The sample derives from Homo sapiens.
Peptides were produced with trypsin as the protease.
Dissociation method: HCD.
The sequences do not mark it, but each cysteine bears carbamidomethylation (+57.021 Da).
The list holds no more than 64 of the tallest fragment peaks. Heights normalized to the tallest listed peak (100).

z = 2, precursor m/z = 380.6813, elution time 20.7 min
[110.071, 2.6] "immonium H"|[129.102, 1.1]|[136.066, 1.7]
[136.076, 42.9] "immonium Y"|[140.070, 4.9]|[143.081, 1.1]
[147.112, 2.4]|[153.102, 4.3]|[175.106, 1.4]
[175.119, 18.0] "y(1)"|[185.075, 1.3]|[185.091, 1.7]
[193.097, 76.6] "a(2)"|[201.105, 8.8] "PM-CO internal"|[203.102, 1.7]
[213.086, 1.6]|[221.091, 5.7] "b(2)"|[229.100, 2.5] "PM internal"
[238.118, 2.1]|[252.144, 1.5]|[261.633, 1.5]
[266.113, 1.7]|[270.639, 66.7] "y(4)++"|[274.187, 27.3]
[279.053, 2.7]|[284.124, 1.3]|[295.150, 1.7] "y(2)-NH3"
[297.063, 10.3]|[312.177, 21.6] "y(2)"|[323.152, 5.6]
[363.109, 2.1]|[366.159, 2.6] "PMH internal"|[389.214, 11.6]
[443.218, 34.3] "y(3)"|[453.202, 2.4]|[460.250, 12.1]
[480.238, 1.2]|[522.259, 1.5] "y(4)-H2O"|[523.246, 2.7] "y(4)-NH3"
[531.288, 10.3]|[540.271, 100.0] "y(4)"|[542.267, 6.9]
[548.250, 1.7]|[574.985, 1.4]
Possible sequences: {"GYPMHR": "90%"}
Modified residues: none | Chemical formula: C33H49N11O8S | Calculated monoisotopic mass: 759.3486 Da | Precursor error: -0.8 ppm | Explained intensity: 75% | Backbone bonds with an ion: 4 of 5 | Source protein: Phosphoethanolamine/phosphocholine phosphatase (PHOSPHO1, Q8TCT1) | Protein positions: 225-230 | Protein's organism: Homo sapiens | Measured neutral mass: 759.348 Da | Residues the ladder does not order: G1-Y2